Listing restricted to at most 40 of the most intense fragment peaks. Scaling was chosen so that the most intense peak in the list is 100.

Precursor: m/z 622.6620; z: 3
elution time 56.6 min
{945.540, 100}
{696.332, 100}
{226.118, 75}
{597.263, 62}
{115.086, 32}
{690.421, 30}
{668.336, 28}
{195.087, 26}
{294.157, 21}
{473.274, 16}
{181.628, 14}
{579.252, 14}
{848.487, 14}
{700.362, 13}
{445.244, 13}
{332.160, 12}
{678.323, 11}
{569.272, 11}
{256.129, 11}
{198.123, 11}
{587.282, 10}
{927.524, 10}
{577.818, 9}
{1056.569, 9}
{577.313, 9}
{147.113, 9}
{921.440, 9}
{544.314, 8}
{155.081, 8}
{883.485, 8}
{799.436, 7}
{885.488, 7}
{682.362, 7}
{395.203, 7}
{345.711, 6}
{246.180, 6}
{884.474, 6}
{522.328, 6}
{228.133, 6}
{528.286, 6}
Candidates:
* GHVTSDVPQPGTPAYIVK: 0.99
Calculated mass: 1864.9683 Da
Mass error: -2.2 ppm
Share of listed intensity explained: 85%
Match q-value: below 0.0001
Neutral mass: 1864.964 Da
Residues the ladder does not order: G1-H2, S5-D6, P8-Q9, G11-T12, P13-A14, Y15-I16
Annotation: 147.113 = y1; 155.081 = int PG; 195.087 = b2; 198.123 = int PQ-28; 226.118 = int PQ; 246.180 = y2; 256.129 = int PGT; 294.157 = b3; 332.160 = int PAY; 345.711 = y6(2+); 395.203 = b4; 445.244 = int PAYI; 473.274 = y9(2+); 522.328 = y4; 544.314 = int PAYIV; 577.313 = y11-17(2+); 577.818 = y11-17(2+)+i; 579.252 = b6-18; 587.282 = int PGTPAY; 597.263 = b6; 668.336 = a7; 678.323 = b7-18; 690.421 = y6; 696.332 = b7; 848.487 = y8; 921.440 = b9; 927.524 = y9-18; 945.540 = y9; 1056.569 = y10-17

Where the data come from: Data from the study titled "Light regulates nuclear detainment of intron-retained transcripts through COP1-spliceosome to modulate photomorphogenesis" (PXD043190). This one is from Arabidopsis thaliana. The sample: genotype: DCS2 overexpression (YFP tag); treatment: immunoprecipitation bait DCS2 (YFP tag). Proteolysis was carried out with trypsin. Acquisition: HCD on Orbitrap Fusion.